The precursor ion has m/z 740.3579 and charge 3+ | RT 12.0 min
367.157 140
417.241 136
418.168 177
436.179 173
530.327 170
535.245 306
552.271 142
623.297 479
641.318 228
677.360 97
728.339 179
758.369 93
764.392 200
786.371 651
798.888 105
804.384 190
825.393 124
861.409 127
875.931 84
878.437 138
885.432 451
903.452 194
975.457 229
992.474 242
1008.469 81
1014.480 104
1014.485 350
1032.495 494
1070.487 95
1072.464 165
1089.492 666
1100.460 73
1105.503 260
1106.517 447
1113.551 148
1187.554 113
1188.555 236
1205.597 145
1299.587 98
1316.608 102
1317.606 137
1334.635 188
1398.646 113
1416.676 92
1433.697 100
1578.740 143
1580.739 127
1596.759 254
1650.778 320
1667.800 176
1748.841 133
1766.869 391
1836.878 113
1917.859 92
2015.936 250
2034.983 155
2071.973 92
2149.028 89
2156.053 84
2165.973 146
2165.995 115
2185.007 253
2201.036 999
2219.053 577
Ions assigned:
- y4, 417.241
- y5, 530.327
- y6, 677.360
- y7, 764.392
- y8, 878.437
- y9, 992.474
- y10, 1106.517
- y11, 1205.597
- y12, 1334.635
- y13, 1433.697
- y14, 1596.759
- y14(2+), 798.888
- y15, 1667.800
- y16, 1766.869
- b6, 552.271
- b8, 786.371
- b9, 885.432
- b10, 1014.485
- b11, 1113.551
- b19, 2015.936
- y8-NH3, 861.409
- y9-NH3, 975.457
- y10-NH3, 1089.492
- y11-NH3, 1188.555
- y12-H2O, 1316.608
- y12-NH3, 1317.606
- y13-NH3, 1416.676
- y14-H2O, 1578.740
- y15-NH3, 1650.778
- y15-H2O(2+), 825.393
- y16-H2O, 1748.841
- b4-NH3, 367.157
- b5-NH3, 436.179
- b6-NH3, 535.245
- precursor, 2219.053
Candidate: QGPTS(-h2o)VAYVEVNNNSM(ox)LNVGK
Match confidence: likely
Next best: QGPT(-h2o)SVAYVEVNNNSM(ox)LNVGK (long shot)
The doubt is over which residue is modified.
Precursor neutral mass: 2218.052 Da

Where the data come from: The sample was digested using trypsin. Fragmentation by CID; spectra measured on timsTOF Pro.